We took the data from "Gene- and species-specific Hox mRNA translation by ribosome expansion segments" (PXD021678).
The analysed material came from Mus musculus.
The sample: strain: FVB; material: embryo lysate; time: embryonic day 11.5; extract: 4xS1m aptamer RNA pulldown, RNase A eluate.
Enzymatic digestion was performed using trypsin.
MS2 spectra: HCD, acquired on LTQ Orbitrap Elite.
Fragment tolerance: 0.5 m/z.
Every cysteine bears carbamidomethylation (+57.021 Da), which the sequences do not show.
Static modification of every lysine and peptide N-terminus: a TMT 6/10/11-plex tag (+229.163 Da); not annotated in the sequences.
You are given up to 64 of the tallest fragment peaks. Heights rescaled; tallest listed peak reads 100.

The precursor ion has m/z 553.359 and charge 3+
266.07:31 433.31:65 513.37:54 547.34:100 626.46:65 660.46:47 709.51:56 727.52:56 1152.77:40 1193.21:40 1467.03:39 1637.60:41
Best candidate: ILGLTASILNGK (99%)
PTMs: only the fixed ones; Molecular formula: C70[13C]8H138N16[15N]2O20; Intensity explained: 70%; Order not shown by the fragments: I1-G3, A6-I8, G11-K12
Ions assigned: 433.31 -> y(2), 513.37 -> b(3), 547.34 -> y(3), 626.46 -> b(4), 660.46 -> y(4), 709.51 -> b(5)-H2O, 727.52 -> b(5)